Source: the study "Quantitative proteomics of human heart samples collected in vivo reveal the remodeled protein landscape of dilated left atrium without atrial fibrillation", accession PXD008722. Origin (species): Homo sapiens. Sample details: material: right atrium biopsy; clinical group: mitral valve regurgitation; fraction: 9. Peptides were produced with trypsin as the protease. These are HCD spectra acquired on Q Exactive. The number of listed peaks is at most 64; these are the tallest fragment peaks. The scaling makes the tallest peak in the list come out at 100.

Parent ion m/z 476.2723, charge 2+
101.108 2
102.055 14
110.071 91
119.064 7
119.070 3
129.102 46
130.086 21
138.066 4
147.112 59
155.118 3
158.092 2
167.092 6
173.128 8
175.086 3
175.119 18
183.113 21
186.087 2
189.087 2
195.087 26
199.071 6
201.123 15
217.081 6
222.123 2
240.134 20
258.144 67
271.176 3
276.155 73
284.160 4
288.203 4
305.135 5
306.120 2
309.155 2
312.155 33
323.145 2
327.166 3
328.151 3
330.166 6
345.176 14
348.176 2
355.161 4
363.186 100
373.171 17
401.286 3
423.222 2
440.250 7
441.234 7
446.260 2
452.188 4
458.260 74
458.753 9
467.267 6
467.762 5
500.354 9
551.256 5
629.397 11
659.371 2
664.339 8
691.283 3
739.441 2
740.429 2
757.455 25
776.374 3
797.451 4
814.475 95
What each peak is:
y1: 175.119
y2: 288.203
y3: 401.286
y6: 757.455
y7: 814.475
b2: 195.087
b5: 551.256
b6: 664.339
y1-NH3: 158.092
y2-NH3: 271.176
y6-H2O: 739.441
y6-NH3: 740.429
y7-NH3: 797.451
a2: 167.092
prec-H2O^2+: 467.267
prec-NH3^2+: 467.762
H immonium: 110.071
Hits:
#1 HGLDQLIR (0.70)
#2 something else (0.30)
Precursor neutral mass: 950.530 Da